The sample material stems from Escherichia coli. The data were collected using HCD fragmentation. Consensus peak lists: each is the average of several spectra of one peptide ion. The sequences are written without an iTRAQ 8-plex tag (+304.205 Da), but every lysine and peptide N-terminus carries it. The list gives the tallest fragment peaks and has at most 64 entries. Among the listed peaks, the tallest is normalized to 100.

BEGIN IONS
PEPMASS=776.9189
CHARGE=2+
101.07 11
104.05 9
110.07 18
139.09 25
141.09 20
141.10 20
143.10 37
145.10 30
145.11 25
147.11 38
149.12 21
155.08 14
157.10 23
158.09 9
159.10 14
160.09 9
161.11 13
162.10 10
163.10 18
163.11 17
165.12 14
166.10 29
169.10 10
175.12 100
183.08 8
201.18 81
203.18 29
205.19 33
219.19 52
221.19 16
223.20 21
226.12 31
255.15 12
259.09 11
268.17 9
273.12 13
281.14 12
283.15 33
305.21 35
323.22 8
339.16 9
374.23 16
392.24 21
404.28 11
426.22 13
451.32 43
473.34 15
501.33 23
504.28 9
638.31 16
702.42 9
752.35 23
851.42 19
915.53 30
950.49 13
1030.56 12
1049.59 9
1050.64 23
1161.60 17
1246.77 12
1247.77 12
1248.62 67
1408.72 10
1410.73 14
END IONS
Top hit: SMDNVVVTLDR
Confidence: almost certain
Modified residues: only the fixed ones
Intensity explained: 24%
Protein match: Beta-ketoacyl-[acyl-carrier-protein] synthase III (fabH, P0A6R0)
Order not shown by the fragments: T8-D10
Interpreted peaks:
175.12  y1
305.21  intact tag
915.53  y8
752.35  b4
392.24  b1
851.42  b5
1161.60  y10
638.31  b3
950.49  b6
273.12  y2-NH3
1030.56  y9
702.42  y6
158.09  y1-NH3
504.28  y4
104.05  immonium M